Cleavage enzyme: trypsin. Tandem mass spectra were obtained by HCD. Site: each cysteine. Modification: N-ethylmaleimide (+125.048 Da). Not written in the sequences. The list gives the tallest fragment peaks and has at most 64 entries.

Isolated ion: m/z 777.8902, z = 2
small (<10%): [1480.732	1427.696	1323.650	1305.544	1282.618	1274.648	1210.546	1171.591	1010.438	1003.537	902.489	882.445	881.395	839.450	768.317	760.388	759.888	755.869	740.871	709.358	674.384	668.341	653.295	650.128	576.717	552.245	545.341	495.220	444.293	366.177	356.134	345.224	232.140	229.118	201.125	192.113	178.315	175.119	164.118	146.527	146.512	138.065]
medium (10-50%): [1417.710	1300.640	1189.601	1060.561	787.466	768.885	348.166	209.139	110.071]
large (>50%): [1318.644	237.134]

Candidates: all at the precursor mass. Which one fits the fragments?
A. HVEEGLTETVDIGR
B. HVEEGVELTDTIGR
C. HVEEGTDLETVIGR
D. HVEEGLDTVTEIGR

Answer: C (HVEEGTDLETVIGR). The matched b and y ions number 15 for A, 15 for B, 24 for C and 17 for D.

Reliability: 99%
Fragment assignments: 175.119 = y1+ | 232.140 = y2+ | 345.224 = y3+ | 444.293 = y4+ | 545.341 = y5+ | 674.384 = y6+ | 787.466 = y7+ | 902.489 = y8+ | 1003.537 = y9+ | 1060.561 = y10+ | 1189.601 = y11+ | 1318.644 = y12+ | 1417.710 = y13+ | 709.358 = y13++ | 237.134 = b2+ | 366.177 = b3+ | 495.220 = b4+ | 552.245 = b5+ | 653.295 = b6+ | 768.317 = b7+ | 881.395 = b8+ | 1010.438 = b9+ | 1210.546 = b11+ | 1323.650 = b12+ | 1171.591 = y11-H2O+ | 1300.640 = y12-H2O+ | 348.166 = b3-H2O+ | 209.139 = a2+ | 768.885 = prec-H2O++ | 201.125 = int. TV | 229.118 = int. VE | 110.071 = immonium H